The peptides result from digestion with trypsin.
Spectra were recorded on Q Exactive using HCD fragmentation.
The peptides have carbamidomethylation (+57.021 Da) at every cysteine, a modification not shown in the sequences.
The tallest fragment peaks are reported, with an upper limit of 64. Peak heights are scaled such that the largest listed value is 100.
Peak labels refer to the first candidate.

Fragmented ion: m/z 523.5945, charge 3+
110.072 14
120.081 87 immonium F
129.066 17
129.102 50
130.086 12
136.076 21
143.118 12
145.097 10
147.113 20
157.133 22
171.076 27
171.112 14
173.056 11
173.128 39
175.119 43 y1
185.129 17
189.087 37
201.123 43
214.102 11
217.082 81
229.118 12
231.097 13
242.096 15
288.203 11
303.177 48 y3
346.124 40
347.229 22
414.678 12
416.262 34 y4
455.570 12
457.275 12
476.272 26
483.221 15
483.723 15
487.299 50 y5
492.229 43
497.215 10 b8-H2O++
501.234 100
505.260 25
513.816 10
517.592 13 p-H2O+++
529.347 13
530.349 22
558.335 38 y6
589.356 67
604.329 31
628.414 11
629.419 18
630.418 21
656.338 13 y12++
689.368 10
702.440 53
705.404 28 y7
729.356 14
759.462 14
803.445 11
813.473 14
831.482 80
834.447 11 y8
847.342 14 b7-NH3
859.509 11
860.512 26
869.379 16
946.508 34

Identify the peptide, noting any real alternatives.
QEFSDKEFAAIGAR (confidence 0.99)

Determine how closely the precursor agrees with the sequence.
Since the calculated m/z is 523.5950, the error works out to -0.9 ppm.